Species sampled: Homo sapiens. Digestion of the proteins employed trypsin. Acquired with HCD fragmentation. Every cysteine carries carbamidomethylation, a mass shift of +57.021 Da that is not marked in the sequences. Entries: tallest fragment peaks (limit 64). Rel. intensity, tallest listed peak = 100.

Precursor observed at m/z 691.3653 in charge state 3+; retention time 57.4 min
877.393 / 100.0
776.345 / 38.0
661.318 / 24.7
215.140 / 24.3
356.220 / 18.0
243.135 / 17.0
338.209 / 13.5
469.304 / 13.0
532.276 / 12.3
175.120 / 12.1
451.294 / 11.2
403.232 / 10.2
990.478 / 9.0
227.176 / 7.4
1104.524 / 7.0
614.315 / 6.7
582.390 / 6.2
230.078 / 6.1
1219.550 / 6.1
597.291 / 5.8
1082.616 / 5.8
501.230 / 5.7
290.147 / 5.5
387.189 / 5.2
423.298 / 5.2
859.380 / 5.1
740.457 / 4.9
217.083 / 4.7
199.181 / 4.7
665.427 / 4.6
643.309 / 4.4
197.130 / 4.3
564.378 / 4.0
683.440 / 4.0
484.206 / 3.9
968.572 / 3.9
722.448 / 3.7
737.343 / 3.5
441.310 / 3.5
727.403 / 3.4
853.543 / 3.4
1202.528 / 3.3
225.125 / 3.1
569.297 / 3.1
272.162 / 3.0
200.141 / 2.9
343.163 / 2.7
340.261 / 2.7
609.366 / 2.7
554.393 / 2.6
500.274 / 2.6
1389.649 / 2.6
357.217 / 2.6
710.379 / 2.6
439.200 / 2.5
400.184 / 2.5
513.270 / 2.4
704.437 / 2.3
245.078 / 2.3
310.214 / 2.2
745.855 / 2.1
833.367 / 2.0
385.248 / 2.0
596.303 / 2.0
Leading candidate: EILLLTGLDNITDEELDR (confidence 99%)
Mods: none
Monoisotopic mass: 2071.0685 Da
Matched intensity: 88%
Cleavages seen: 16 of 17
Protein's organism: Homo sapiens
Precursor neutral mass: 2071.074 Da
Stretches of unproven order: E1-I2
Peak labels:
175.12  y1
199.18  int IL-CO
215.14  a2
217.08  int TD
225.13  b2-H2O
227.18  int IL
230.08  int DN
243.14  b2
245.08  int DE
272.16  int LTG
290.15  y2
338.21  b3-H2O
340.26  int ILL
343.16  int LDN
356.22  b3
385.25  int LLTG
387.19  int TGLD
400.18  int GLDN
403.23  y3
439.20  y7++
441.31  a4
451.29  b4-H2O
469.30  b4
532.28  y4
554.39  a5
564.38  b5-H2O
582.39  b5
643.31  y5-H2O
661.32  y5
665.43  b6-H2O
683.44  b6
722.45  b7-H2O
737.34  y13-NH3++
740.46  b7
745.86  y13++
776.35  y6
853.54  b8
859.38  y7-H2O
877.39  y7
968.57  b9
990.48  y8
1082.62  b10
1104.52  y9
1202.53  y10-NH3
1219.55  y10
1389.65  y12